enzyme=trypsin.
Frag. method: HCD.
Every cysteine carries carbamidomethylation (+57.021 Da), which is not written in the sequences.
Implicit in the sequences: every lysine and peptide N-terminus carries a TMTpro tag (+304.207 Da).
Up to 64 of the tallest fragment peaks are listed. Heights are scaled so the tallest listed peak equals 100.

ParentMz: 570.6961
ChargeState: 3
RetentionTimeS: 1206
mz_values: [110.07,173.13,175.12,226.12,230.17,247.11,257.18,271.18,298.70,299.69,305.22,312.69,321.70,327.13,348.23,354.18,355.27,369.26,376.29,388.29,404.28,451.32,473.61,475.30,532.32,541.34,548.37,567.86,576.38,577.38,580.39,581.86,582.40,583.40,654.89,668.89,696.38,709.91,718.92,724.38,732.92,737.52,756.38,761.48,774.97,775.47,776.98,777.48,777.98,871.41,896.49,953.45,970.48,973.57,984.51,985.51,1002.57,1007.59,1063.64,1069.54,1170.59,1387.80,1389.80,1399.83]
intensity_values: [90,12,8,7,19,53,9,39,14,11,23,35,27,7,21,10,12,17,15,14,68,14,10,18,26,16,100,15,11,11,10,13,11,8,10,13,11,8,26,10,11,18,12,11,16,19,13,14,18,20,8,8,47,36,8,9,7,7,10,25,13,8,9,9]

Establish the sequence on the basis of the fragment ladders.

Since the precursor at m/z 570.6961 has charge 3+, its neutral mass is 1709.066 Da.

y series, C-terminal end first, starting from the mass of water plus a proton (19.018):
y1 451.32: +432.30 = K(+304.21)
y2 548.37: +97.05 = P
y4 761.48: +213.11 = possibly G + R, or N + V (order not shown)
y6 973.57: +212.09 = possibly D + P (order not shown)
Intact peptide (MH+) less the final y ion: 736.50 = K(+304.21) with the terminal +304.21

b ladder, starting at 1.007 for a proton, read from the N-terminus:
b1 737.52: +736.51 = K(+304.21) with the terminal +304.21
b? 1063.64: +326.12 = maybe Y + Y
Subtracting water and the last b ion from MH+: 628.42 = a stretch of undetermined residues

The complement of y 761.48 lies 114.04 from b 1063.64: N
The complement of y 548.37 lies 99.07 from b 1063.64: V

Combined: K{212.09}NVPK. These steps give only the mass of each gap.

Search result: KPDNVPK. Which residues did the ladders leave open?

PD accounts for the 212.09 gap (calc. 212.080).
Calculated mass 1709.066 Da; observed 1709.066 Da.

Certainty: 0.99
Ion assignments: tag ion (305.22), int PDN (327.13), b1(2+) (369.26), y1 (451.32), b3(2+) (475.30), b4(2+) (532.32), y2 (548.37), b5(2+) (581.86), b1 (737.52), y4 (761.48), y6 (973.57), b4 (1063.64)